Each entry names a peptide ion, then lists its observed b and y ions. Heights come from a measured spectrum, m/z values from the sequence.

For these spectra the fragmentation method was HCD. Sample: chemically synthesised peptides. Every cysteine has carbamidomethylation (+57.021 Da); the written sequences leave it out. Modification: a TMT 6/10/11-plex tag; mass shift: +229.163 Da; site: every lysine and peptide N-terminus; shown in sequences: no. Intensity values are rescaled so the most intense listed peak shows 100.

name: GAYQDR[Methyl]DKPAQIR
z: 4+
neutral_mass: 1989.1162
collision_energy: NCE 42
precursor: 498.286
(175.119, 100) = y1
(287.192, 18) = b1
(288.203, 11) = y2
(292.679, 12) = y5(2+)
(358.229, 79) = b2
(409.589, 37) = y8(3+)
(416.262, 10) = y3
(467.751, 8) = b6(2+)
(469.598, 26) = b8(3+)
(471.308, 64) = y6(2+)
(487.299, 20) = y4
(521.292, 61) = b3
(525.264, 38) = b7(2+)
(525.628, 32) = b10(3+)
(528.822, 33) = y7(2+)
(544.972, 9) = y11(3+)
(568.314, 46) = b11(3+)
(568.651, 39) = y12(3+)
(584.352, 86) = y5
(649.351, 27) = b4
(764.378, 32) = b5
(816.955, 9) = y11(2+)

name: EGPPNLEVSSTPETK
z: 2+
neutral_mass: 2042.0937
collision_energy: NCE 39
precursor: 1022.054
(359.213, 74) = b1
(376.276, 49) = y1
(416.234, 67) = b2
(477.323, 46) = y2
(513.287, 35) = b3
(606.366, 6) = y3
(610.340, 2) = b4
(703.419, 100) = y4
(724.383, 55) = b5
(804.466, 15) = y5
(814.441, 2) = y13(2+)
(837.467, 24) = b6
(891.498, 14) = y6
(966.509, 49) = b7
(978.531, 24) = y7
(1065.578, 13) = b8
(1077.599, 13) = y8
(1152.610, 8) = b9
(1206.641, 8) = y9
(1239.642, 5) = b10
(1319.726, 3) = y10
(1340.690, 3) = b11
(1433.769, 1) = y11
(1530.821, 4) = y12
(1566.785, 1) = b13
(1627.874, 2) = y13
(1684.896, 1) = y14

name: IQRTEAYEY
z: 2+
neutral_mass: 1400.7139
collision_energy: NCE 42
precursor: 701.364
(182.081, 58) = y1
(311.124, 12) = y2
(343.254, 63) = b1
(364.734, 8) = b4(2+)
(429.256, 100) = b5(2+)
(464.774, 33) = b6(2+)
(471.313, 56) = b2
(474.187, 3) = y3
(546.306, 24) = b7(2+)
(610.827, 23) = b8(2+)
(627.414, 5) = b3
(728.462, 3) = b4
(857.504, 36) = b5
(928.541, 18) = b6
(931.416, 6) = y7
(1059.474, 13) = y8
(1091.605, 6) = b7
(1220.647, 3) = b8

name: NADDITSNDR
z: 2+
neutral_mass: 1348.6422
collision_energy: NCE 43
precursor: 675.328
(175.119, 92) = y1
(290.146, 7) = y2
(344.213, 29) = b1
(404.189, 4) = y3
(415.250, 10) = b2
(491.221, 7) = y4
(530.277, 30) = b3
(592.269, 9) = y5
(645.304, 100) = b4
(705.353, 40) = y6
(758.388, 19) = b5
(820.380, 24) = y7
(859.436, 6) = b6
(935.406, 4) = y8
(946.468, 2) = b7
(1006.444, 6) = y9
(1060.511, 2) = b8
(1175.538, 8) = b9

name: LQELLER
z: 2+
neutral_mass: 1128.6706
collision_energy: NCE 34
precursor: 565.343
(175.119, 100) = y1
(304.162, 2) = y2
(343.254, 23) = b1
(417.246, 2) = y3
(471.313, 15) = b2
(530.330, 21) = y4
(600.355, 51) = b3
(659.372, 8) = y5
(713.440, 58) = b4
(787.431, 22) = y6
(826.524, 44) = b5
(955.566, 60) = b6

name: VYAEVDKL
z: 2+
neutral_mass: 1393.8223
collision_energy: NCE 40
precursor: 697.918
(329.239, 92) = b1
(489.360, 100) = y2
(492.302, 49) = b2
(563.339, 27) = b3
(604.387, 21) = y3
(632.371, 6) = b7(2+)
(692.382, 59) = b4
(703.455, 19) = y4
(791.450, 17) = b5
(832.498, 13) = y5
(903.535, 14) = y6
(906.477, 38) = b6
(1066.598, 24) = y7

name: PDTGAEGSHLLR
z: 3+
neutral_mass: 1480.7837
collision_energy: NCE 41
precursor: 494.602
(175.119, 70) = y1
(269.677, 36) = y4(2+)
(288.203, 32) = y2
(313.193, 7) = y5(2+)
(341.703, 7) = y6(2+)
(401.287, 53) = y3
(442.250, 55) = b2
(538.346, 28) = y4
(543.298, 25) = b3
(600.319, 100) = b4
(625.378, 15) = y5
(671.356, 45) = b5
(682.399, 48) = y6
(800.399, 10) = b6
(811.442, 18) = y7
(857.420, 10) = b7
(882.479, 4) = y8
(939.501, 6) = y9
(944.452, 9) = b8
(1040.548, 3) = y10
(1155.575, 4) = y11

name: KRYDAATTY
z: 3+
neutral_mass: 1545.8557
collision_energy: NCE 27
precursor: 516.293
(182.081, 51) = y1
(283.129, 27) = y2
(384.177, 1) = y3
(511.313, 24) = b4(2+)
(546.832, 8) = b5(2+)
(582.351, 33) = b6(2+)
(632.874, 94) = b7(2+)
(683.398, 100) = b8(2+)

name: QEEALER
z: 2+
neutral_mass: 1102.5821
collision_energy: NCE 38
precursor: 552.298
(175.119, 100) = y1
(304.162, 6) = y2
(358.229, 18) = b1
(417.246, 3) = y3
(487.271, 22) = b2
(488.283, 32) = y4
(616.314, 43) = b3
(617.325, 24) = y5
(687.351, 71) = b4
(746.368, 18) = y6
(800.435, 43) = b5
(929.478, 39) = b6

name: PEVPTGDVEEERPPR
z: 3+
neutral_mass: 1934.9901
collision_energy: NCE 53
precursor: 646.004
(175.119, 49) = y1
(185.116, 1) = y3(2+)
(263.166, 4) = y4(2+)
(272.172, 13) = y2
(327.688, 3) = y5(2+)
(369.224, 39) = y3
(392.209, 1) = y6(2+)
(456.266, 100) = b2
(506.265, 2) = y8(2+)
(525.326, 2) = y4
(555.334, 26) = b3
(654.368, 1) = y5
(925.483, 3) = b7